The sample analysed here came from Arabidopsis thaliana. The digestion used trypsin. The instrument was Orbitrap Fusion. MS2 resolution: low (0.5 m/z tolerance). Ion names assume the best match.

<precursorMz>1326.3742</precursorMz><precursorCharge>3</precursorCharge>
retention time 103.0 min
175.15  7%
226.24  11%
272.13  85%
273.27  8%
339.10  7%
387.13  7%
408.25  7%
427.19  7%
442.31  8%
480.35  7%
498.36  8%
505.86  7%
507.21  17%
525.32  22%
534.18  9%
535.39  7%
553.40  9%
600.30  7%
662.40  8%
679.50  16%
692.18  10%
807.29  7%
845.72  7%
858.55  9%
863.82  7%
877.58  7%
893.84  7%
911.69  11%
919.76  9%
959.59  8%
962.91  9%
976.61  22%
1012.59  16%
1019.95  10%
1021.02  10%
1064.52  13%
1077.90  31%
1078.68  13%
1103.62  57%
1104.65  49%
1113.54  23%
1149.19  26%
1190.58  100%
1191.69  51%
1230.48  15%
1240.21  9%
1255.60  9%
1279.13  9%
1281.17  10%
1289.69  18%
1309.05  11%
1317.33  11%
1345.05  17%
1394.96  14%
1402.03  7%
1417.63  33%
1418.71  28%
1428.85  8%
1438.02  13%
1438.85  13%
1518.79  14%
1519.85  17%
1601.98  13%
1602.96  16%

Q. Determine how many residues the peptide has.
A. 39 residues long.

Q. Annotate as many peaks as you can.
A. 175.15 y1 +R | 272.13 y2 +P | 387.13 y3 +D | 534.18 y4 +F | 662.40 y5 +Q | 1103.62 y9 | 1190.58 y10 +S | 1289.69 y11 +V | 1417.63 y13 +GA | 1518.79 y14 +T | 525.32 b6 | 976.61 b10 | 1601.98 b16 | 1021.02 b21(2+) | 1077.90 b22(2+) +I | 1230.48 b25(2+) +AAY | 1281.17 b26(2+) +T | 1345.05 b28(2+) +GA | 1438.02 b30(2+) +VS | 959.59 b10-17 | 1113.54 b23(2+) or y32-18(3+) | 1191.69 y10+i | 1418.71 y13+i | 1602.96 b16+i

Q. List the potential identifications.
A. GPSIVAPQILKPDITAPGVSVIAAYTGAVSPTNEQFDPR
Confidence: near certain
Other possibilities: none

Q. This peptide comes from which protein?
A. Subtilisin-like protease SBT5.3 (AIR3, Q9ZSP5), residues 512 to 550; number of other genes with the same peptide: 3.

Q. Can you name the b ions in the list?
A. b6, b10, b16, b21, b22, b25, b26, b28 and b30.

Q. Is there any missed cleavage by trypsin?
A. Zero.